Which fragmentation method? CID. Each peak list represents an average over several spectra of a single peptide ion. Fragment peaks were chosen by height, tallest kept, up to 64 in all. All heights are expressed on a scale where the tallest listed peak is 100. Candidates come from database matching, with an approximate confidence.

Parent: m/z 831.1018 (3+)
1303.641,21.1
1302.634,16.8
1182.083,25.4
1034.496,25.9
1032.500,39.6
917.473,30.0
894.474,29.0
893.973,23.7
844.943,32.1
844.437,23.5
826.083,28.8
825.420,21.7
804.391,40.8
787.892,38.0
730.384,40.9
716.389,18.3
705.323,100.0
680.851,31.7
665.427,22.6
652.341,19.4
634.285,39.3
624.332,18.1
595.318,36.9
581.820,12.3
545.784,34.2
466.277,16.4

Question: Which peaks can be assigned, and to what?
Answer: 705.323 = y6, 730.384 = b16^2, 804.391 = y7, 1032.500 = y9, 634.285 = y5, 787.892 = b17^2, 595.318 = b12^2, 545.784 = b11^2, 844.943 = b18^2+i, 680.851 = b15^2, 917.473 = y8, 894.474 = b19^2+i, 1034.496 = y21^2, 1182.083 = y24^2, 893.973 = b19^2, 844.437 = b18^2, 665.427 = b7, 825.420 = p-17^3, 1303.641 = y13+i, 652.341 = b14^2, 1302.634 = y13

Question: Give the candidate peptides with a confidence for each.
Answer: KPVVAAVHGAC(cam)VGGGVDLVAAC(cam)DIR, probability 99%

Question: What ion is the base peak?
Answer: m/z 705.323 is identified as y6, representing the last 6 residues (AACDIR), charge 1+.

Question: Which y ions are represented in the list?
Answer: y5, y6, y7, y8, y9, y13, y21 and y24.

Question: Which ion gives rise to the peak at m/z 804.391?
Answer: m/z 804.391 is assigned as y7, that is, the last 7 residues (VAACDIR), charge 1+.